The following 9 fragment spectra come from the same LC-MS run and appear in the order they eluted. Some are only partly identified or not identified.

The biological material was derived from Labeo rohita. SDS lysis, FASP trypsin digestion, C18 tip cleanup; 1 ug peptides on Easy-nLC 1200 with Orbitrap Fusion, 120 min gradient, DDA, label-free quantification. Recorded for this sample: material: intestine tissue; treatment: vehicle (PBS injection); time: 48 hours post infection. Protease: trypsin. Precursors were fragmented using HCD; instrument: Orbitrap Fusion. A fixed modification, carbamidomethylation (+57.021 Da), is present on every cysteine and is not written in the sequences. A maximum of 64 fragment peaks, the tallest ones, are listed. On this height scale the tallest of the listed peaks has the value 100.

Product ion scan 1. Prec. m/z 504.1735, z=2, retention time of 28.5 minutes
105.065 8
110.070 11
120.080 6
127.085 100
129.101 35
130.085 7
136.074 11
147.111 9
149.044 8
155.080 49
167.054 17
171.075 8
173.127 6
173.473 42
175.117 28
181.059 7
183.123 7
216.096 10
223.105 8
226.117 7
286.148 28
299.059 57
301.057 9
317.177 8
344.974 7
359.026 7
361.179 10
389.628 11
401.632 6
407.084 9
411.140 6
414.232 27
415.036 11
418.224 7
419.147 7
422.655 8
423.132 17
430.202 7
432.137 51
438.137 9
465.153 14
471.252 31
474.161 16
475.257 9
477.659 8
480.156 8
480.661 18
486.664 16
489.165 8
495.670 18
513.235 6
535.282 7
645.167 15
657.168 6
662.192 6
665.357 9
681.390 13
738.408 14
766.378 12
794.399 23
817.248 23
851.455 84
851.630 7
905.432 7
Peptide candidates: unidentified
Neutral mass: 1006.332 Da

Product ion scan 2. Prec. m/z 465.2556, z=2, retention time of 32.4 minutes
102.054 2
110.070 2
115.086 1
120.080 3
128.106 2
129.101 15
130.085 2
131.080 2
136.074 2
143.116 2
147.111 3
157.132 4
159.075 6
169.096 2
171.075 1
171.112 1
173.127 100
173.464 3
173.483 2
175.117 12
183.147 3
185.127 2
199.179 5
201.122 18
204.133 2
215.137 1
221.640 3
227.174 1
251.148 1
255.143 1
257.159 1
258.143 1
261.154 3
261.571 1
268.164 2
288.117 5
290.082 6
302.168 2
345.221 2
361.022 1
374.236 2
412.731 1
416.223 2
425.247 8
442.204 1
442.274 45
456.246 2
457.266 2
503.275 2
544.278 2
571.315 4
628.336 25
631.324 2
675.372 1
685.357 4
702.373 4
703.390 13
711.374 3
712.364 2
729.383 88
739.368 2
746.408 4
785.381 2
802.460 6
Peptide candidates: {"SITGEPAVR": "very likely", "SLTGEPVAR": "long shot"}
Calculated mass: 928.4978 Da | Error: -1.2 ppm | Bond coverage: 6 of 8 | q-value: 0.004 | Neutral mass: 928.497 Da | Residues the ladder does not order: S1-I2, A7-V8
Identified fragments, assuming the first: 102.054: immonium E; 131.080: internal TG-CO; 143.116: internal AV-CO; 159.075: internal TG; 169.096: internal PA; 171.112: internal AV; 173.127: a2; 175.117: y1; 201.122: b2; 215.137: internal IT; 221.640: y4(2+); 257.159: y2-NH3; 268.164: internal PAV; 288.117: internal TGE; 302.168: b3; 345.221: y3; 412.731: y8-H2O(2+); 425.247: y4-NH3; 442.274: y4; 456.246: precursor-H2O(2+); 571.315: y5; 628.336: y6; 711.374: y7-H2O; 729.383: y7

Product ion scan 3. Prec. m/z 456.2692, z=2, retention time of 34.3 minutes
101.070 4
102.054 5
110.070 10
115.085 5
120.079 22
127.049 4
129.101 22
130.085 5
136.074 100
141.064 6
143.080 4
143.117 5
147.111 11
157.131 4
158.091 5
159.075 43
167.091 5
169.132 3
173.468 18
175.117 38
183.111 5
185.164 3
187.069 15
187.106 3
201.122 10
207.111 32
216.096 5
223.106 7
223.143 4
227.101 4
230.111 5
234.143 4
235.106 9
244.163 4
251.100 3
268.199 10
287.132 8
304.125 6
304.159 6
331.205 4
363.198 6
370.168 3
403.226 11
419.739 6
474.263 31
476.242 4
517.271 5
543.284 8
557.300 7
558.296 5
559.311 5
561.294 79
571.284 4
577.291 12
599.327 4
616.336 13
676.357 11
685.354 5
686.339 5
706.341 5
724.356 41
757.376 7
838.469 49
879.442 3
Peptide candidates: not identified
Neutral mass: 910.524 Da

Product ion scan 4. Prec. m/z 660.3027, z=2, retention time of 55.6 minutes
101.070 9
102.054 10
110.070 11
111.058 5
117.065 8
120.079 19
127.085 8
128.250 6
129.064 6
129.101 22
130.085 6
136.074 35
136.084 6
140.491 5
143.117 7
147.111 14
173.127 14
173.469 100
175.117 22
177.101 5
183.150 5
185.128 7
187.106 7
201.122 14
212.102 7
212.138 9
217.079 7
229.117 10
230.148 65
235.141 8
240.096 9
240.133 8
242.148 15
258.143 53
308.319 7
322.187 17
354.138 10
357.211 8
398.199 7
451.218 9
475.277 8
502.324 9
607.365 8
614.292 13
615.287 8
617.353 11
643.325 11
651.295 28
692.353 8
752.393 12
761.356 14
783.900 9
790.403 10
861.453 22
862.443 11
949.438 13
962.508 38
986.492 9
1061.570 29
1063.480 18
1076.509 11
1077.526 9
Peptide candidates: {"QQNSTFYEFR": "very likely"}
Calculated mass: 1318.5942 Da | Error: -2.5 ppm | Bond coverage: 6 of 9 | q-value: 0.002 | Neutral mass: 1318.591 Da | Residues the ladder does not order: S4-T5, Y7-E8
Identified fragments: 101.070: a1; 102.054: immonium E; 120.079: immonium F; 136.074: immonium Y; 175.117: y1; 240.096: b2-NH3; 322.187: y2; 354.138: b3-NH3; 614.292: y4; 651.295: precursor-H2O(2+); 761.356: y5; 949.438: y7; 1063.480: y8

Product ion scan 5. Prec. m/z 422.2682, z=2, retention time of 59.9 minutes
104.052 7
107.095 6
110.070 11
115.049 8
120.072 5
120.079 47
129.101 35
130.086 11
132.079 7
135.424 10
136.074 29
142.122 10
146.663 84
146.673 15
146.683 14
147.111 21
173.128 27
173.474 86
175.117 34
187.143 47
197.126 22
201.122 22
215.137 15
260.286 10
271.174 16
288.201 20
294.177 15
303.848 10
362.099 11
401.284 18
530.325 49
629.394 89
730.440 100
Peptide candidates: {"ITVELLR": "likely", "ITVEILR": "long shot"}
Neutral mass: 842.522 Da
Identified fragments, assuming the first: 173.128: internal TV-CO; 175.117: y1; 187.143: a2; 197.126: b2-H2O; 201.122: internal TV; 215.137: b2; 271.174: y2-NH3; 288.201: y2; 401.284: y3; 530.325: y4; 629.394: y5; 730.440: y6

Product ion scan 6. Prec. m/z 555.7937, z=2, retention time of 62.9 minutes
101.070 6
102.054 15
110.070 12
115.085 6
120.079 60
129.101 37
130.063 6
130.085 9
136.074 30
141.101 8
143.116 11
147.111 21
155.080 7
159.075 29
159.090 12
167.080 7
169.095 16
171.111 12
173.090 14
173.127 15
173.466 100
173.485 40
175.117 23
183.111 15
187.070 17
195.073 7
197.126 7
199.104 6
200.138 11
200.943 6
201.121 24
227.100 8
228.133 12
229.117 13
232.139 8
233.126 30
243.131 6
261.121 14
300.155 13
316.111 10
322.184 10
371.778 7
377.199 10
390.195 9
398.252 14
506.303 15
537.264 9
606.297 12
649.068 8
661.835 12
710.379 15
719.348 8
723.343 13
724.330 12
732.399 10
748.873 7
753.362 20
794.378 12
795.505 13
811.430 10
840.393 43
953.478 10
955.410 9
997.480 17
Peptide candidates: unidentified
Neutral mass: 1109.573 Da

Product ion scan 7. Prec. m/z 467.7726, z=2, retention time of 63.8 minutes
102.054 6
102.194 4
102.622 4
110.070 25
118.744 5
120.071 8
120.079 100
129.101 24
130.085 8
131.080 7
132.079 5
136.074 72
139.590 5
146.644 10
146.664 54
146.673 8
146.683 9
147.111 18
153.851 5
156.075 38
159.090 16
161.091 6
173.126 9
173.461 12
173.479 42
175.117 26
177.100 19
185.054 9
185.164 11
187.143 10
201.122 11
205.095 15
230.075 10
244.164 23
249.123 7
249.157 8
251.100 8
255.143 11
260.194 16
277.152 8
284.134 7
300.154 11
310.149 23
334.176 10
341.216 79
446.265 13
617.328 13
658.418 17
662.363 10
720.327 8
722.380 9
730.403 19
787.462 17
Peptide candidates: {"FGIYLPPK": "likely"}
Neutral mass: 933.531 Da
Identified fragments: 120.079: immonium F; 129.101: y1-H2O; 130.085: y1-NH3; 136.074: immonium Y; 147.111: y1; 177.100: a2; 205.095: b2; 244.164: y2; 341.216: y3; 787.462: y7

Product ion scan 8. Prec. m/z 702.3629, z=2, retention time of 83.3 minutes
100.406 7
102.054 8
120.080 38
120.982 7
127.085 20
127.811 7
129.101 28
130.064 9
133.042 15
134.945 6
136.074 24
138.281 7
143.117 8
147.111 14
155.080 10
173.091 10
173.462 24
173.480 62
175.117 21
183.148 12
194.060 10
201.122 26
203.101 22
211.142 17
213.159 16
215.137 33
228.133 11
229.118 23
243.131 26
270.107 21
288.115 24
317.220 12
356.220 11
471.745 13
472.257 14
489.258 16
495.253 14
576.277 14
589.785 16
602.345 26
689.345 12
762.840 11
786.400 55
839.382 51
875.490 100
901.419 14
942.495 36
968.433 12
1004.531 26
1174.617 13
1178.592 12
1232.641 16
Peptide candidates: {"ELLFDPLGTNER": "very likely"}
Calculated mass: 1402.7092 Da | Error: +1.4 ppm | Bond coverage: 7 of 11 | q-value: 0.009 | Neutral mass: 1402.711 Da | Residues the ladder does not order: E1-L2, G8-E11
Identified fragments: 102.054: a1; 120.080: immonium F; 175.117: y1; 215.137: a2; 243.131: b2; 356.220: b3; 576.277: y5; 689.345: y6; 786.400: y7; 901.419: y8

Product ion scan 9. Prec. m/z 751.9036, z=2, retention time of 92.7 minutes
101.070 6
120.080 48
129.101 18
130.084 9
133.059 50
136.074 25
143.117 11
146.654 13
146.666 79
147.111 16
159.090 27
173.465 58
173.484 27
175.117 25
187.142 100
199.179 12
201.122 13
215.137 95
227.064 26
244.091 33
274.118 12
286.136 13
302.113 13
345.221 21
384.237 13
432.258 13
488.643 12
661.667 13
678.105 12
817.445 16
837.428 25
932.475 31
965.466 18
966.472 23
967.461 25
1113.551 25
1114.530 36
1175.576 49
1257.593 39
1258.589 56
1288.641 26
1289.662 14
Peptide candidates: {"TLLGWDNGLTWVK": "very likely"}
Calculated mass: 1501.7929 Da | Error: -0.2 ppm | Bond coverage: 6 of 12 | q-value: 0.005 | Neutral mass: 1501.793 Da | Residues the ladder does not order: T1-L2, G4-W5, N7-T10, W11-V12
Identified fragments: 129.101: y1-H2O; 130.084: y1-NH3; 147.111: y1; 159.090: immonium W; 187.142: a2; 215.137: b2; 432.258: y3; 817.445: y7; 932.475: y8; 1175.576: y10